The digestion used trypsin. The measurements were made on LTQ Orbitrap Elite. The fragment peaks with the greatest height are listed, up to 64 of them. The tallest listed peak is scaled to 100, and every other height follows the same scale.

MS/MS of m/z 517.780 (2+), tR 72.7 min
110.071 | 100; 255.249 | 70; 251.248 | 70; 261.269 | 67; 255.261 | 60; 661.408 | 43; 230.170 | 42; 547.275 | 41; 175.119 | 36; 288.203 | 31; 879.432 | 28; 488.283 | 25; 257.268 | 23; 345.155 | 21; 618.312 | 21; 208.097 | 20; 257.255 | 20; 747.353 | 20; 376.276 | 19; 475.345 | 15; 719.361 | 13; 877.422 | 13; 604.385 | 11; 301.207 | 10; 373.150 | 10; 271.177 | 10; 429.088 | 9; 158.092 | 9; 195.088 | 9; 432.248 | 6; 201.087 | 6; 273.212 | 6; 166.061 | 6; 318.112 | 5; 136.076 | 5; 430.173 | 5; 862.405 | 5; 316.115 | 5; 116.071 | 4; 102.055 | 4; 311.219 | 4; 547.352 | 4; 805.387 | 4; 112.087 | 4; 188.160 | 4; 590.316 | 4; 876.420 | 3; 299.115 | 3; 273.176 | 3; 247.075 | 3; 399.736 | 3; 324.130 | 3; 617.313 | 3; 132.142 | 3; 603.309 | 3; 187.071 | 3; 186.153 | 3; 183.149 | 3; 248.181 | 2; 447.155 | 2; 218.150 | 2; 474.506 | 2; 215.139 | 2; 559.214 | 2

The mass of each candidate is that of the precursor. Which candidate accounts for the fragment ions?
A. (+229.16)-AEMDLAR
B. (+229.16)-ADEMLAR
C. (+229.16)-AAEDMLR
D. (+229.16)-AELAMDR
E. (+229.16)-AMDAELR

E, namely (+229.16)-AMDAELR.

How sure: very strong
Labelled peaks: 102.055: imm(E); 112.087: imm(R-NH3); 158.092: y1-NH3; 175.119: y1; 230.170: intact tag; 271.177: y2-NH3; 273.212: a1; 288.203: y2; 301.207: b1; 316.115: internal DAE; 318.112: internal MDA; 432.248: b2; 447.155: internal MDAE; 488.283: y4; 547.275: b3; 590.316: a4; 603.309: y5; 618.312: b4; 719.361: a5; 747.353: b5